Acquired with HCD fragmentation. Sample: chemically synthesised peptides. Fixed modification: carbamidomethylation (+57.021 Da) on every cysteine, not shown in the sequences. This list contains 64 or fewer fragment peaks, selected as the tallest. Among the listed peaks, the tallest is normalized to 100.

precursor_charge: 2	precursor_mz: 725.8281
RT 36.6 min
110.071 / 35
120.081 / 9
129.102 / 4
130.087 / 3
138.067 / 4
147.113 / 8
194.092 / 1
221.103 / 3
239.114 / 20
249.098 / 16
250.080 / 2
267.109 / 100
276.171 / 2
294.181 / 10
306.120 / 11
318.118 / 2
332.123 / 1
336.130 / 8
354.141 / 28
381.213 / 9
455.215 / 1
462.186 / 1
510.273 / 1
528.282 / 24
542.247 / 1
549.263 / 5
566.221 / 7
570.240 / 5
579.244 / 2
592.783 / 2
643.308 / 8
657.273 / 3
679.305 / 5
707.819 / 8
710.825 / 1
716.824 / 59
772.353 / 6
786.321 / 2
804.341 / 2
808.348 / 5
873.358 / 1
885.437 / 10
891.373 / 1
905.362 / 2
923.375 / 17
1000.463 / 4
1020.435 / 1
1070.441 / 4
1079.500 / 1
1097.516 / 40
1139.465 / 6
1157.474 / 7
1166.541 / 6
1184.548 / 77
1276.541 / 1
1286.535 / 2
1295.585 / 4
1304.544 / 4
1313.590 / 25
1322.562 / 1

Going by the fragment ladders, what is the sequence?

Taking the precursor at m/z 725.8281 with its charge of 2+, we get a neutral mass of 1449.642 Da.

Reading from the C-terminal end, the y series starts at water plus a proton (19.018):
y1 147.113: +128.095 = K
y2 294.181: +147.068 = F
y3 381.213: +87.032 = S
y4 528.282: +147.069 = F
y5 643.308: +115.026 = D
y6 772.353: +129.045 = E
y7 885.437: +113.084 = L/I
y8 1000.463: +115.026 = D
y9 1097.516: +97.053 = P
y10 1184.548: +87.032 = S
y11 1313.590: +129.042 = E
From the last y ion to the whole peptide (MH+): 137.06 = H

b-ion ladder, read starting at the N-terminus, from a single proton (1.007):
b2 267.109: +266.102 = a gap that could be E + H
b3 354.141: +87.032 = S
b5 566.221: +212.080 = a gap that could be D + P
b6 679.305: +113.084 = L/I
b7 808.348: +129.043 = E
b8 923.375: +115.027 = D
b9 1070.441: +147.066 = F
b10 1157.474: +87.033 = S
b11 1304.544: +147.070 = F
Going from the last b ion to the whole peptide (MH+ minus water): 128.09 = K

For the matched peptide, HESPDIEDFSFK, the calculated mass is 1449.641 Da. The mass differences alone cannot distinguish L from I.

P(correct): 99%
Identified fragments: {"imm H": 110.071, "imm F": 120.081, "y1-H2O": 129.102, "y1-NH3": 130.087, "y1": 147.113, "a2": 239.114, "b2-H2O": 249.098, "b2": 267.109, "y2-H2O": 276.171, "y2": 294.181, "b3-H2O": 336.130, "b3": 354.141, "y3": 381.213, "int(PDIE)": 455.215, "y4-H2O": 510.273, "y4": 528.282, "y9++": 549.263, "b5": 566.221, "b10-H2O++": 570.240, "b10++": 579.244, "y10++": 592.783, "y5": 643.308, "b6": 679.305, "p-H2O++": 716.824, "y6": 772.353, "b7": 808.348, "y7": 885.437, "b8-H2O": 905.362, "b8": 923.375, "y8": 1000.463, "b9": 1070.441, "y9-H2O": 1079.500, "y9": 1097.516, "b10-H2O": 1139.465, "b10": 1157.474, "y10-H2O": 1166.541, "y10": 1184.548, "a11": 1276.541, "b11-H2O": 1286.535, "y11-H2O": 1295.585, "b11": 1304.544, "y11": 1313.590}